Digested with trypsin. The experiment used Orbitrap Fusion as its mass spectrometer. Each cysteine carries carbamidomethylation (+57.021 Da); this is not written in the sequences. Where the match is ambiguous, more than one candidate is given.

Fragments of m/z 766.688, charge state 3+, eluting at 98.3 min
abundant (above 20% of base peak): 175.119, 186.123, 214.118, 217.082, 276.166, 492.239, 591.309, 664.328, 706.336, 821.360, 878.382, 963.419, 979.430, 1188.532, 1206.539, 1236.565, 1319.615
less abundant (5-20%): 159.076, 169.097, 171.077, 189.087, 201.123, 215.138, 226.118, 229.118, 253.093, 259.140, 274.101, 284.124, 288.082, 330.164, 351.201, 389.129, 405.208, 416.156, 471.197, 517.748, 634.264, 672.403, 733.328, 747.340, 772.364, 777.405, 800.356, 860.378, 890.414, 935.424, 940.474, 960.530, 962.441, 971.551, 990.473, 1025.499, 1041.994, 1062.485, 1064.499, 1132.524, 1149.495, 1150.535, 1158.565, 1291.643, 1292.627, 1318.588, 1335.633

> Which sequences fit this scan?
1. TDIAFDHYVSGITGDDVSETR	0.99

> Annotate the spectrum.
159.08 [int TG]; 175.12 [y1]; 189.09 [a2]; 201.12 [int DI-CO]; 215.14 [int IT]; 217.08 [b2]; 229.12 [int DI]; 253.09 [int DH]; 259.14 [y2-NH3]; 274.10 [int TGD]; 276.17 [y2]; 288.08 [int GDD]; 330.16 [b3]; 389.13 [int TGDD]; 405.21 [y3]; 416.16 [int DHY]; 471.20 [int AFDH]; 492.24 [y4]; 591.31 [y5]; 706.34 [y6]; 772.36 [a7]; 800.36 [b7]; 821.36 [y7]; 860.38 [y8-H2O]; 878.38 [y8]; 935.42 [a8]; 963.42 [b8]; 979.43 [y9]; 1062.49 [b9]; 1188.53 [b11-H2O]; 1206.54 [b11]; 1236.57 [y12]; 1319.62 [b12]; 1335.63 [y13]

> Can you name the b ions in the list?
b2, b3, b7, b8, b9, b11 and b12.